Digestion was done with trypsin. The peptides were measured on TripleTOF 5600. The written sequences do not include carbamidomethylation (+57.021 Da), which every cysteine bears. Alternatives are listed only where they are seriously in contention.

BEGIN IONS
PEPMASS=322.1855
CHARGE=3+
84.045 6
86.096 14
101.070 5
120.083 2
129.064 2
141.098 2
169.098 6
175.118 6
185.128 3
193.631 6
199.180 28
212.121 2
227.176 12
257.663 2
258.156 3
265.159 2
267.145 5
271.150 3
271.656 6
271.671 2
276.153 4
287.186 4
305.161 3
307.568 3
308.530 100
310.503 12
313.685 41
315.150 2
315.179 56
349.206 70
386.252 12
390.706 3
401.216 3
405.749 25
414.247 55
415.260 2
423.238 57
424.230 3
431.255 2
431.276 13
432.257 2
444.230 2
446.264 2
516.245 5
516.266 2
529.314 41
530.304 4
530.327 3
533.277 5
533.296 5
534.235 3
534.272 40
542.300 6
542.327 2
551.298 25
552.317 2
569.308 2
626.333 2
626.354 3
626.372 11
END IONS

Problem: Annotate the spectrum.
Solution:
* 175.118 = y(1) +R
* 423.238 = y(3) +TF
* 212.121 = y(3)^2+
* 551.298 = y(4) +Q
* 276.153 = y(4)^2+
* 258.156 = b(2) +RT
* 315.179 = b(3) +G
* 414.247 = b(4) +V
* 542.300 = b(5) +Q
* 271.656 = b(5)^2+
* 305.161 = y(2)-NH3
* 533.277 = y(4)-H2O
* 534.272 = y(4)-NH3
* 267.145 = y(4)-H2O^2+
* 626.333 = b(6)-NH3
* 287.186 = a(3)
* 386.252 = a(4)
* 84.045 = imm(Q-NH3)
* 101.070 = imm(Q)
* 120.083 = imm(F)

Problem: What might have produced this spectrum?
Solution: RTGVQTFR (0.95)

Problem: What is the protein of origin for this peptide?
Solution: Coatomer subunit alpha (COPA, P53621), residues 281 to 288.